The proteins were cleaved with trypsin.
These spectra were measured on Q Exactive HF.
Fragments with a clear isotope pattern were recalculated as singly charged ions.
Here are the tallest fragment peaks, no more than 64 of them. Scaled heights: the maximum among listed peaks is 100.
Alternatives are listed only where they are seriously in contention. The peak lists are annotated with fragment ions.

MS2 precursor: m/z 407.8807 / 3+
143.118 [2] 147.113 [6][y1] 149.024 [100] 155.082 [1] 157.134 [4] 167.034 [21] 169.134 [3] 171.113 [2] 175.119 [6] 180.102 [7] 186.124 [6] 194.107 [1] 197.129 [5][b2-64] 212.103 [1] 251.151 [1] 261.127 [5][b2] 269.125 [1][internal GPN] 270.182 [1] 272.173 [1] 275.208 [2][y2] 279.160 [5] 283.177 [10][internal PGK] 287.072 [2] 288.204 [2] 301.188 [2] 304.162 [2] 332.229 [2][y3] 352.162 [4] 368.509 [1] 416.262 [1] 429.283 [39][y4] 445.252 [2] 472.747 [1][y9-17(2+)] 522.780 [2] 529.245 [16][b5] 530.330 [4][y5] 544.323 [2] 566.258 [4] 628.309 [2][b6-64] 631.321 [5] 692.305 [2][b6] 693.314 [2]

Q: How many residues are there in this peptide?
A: 11 amino acid residues.

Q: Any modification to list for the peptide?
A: Yes. Modification list: oxidation on M2.

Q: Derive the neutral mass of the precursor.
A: Applying (m/z − 1.00728) × 3 yields 1220.620 Da.

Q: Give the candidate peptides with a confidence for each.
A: IM[+15.9949]GPNYTPGKK
Confidence: confident